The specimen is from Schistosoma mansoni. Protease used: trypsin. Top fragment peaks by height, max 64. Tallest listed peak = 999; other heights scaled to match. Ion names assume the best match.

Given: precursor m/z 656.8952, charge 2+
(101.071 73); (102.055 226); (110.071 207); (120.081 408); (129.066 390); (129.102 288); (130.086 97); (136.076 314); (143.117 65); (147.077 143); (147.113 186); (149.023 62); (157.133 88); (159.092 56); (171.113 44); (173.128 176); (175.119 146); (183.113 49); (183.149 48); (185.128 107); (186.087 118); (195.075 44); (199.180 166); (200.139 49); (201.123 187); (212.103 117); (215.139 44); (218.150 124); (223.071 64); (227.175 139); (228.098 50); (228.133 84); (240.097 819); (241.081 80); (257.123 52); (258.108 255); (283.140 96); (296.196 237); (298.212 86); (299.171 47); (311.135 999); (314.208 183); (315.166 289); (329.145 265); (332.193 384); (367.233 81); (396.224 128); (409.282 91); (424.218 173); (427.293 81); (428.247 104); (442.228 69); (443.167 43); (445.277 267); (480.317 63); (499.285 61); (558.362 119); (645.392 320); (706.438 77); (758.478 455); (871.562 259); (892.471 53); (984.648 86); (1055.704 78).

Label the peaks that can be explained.
147.11 y1
218.15 y2
332.19 y3
445.28 y4
558.36 y5
645.39 y6
758.48 y7
871.56 y8
984.65 y9
258.11 b2
329.15 b3
442.23 b4
129.10 y1-H2O
130.09 y1-NH3
200.14 y2-H2O
201.12 y2-NH3
315.17 y3-NH3
428.25 y4-NH3
240.10 b2-H2O
241.08 b2-NH3
311.14 b3-H2O
424.22 b4-H2O
102.06 a1
157.13 internal AL-CO
185.13 internal AL
186.09 internal NA
199.18 internal LI-CO
227.18 internal LI
228.13 internal LN
296.20 internal ILS-H2O
298.21 internal ALI
299.17 internal LNA
314.21 internal ILS
427.29 internal LILS
101.07 imm. Q

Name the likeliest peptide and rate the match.
* EQALILSLLNAK | 99%

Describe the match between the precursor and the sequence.
Calculated m/z: 656.8954; error: -0.3 ppm.

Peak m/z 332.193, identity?
The signal at m/z 332.193 corresponds to y3, namely the last 3 residues (NAK), charge 1+.

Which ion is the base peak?
At m/z 311.135: b3-H2O, corresponding to the first 3 residues (EQA), charge 1+ after loss of water.

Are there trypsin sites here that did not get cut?
No missed sites.